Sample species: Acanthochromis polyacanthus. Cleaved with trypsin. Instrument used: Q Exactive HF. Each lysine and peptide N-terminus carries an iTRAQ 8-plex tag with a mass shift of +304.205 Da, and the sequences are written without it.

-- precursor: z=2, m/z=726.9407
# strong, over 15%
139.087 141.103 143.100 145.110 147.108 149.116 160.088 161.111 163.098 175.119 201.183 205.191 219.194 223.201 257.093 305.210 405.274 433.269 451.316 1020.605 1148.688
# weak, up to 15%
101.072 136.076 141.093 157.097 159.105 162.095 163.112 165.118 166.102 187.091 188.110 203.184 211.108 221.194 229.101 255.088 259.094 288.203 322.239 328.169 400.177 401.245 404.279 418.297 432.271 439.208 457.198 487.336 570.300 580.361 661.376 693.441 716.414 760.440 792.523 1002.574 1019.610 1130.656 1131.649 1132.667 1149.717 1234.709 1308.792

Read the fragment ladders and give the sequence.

With a charge of 2+, the precursor at m/z 726.9407 amounts to 1451.867 Da as a neutral molecule.

y ions in order from the C-terminus, measured from water plus a proton (19.018):
y1 451.316: +432.298 = K(+304.21)
y2 580.361: +129.045 = E
y3 693.441: +113.080 = L/I
y4 792.523: +99.082 = V
y6 1020.605: +228.082 = possibly M + P, or N + N
Difference between MH+ and the last y ion: 432.27 = Q with the terminal +304.21

From a start of one proton (1.007), the b ions read from the N-terminal end:
b1 433.269: +432.262 = Q with the terminal +304.21
b3 661.376: +228.107 = possibly D + L/I, or E + V, or M + P
b4 760.440: +99.064 = V
b6 1002.574: +242.134 = possibly E + L/I
Step from the final b ion to the whole peptide (MH+ - H2O): 432.29 = K(+304.21)

That gives Q(228.107 Da)VLEK; these steps do not settle the rest. Each L may be isoleucine.

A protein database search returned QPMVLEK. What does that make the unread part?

228.107: PM, 228.093 by calculation
Its calculated mass is 1451.863 Da, and the precursor gives 1451.867.

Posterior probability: 0.99
Assignments: y1 451.32, y2 580.36, y3 693.44, y4 792.52, y6 1020.61, b1 433.27, b3 661.38, b4 760.44, b6 1002.57, a1 405.27, internal PMV 328.17, internal PMVLE 570.30, imm Q 101.07, cleaved tag 305.21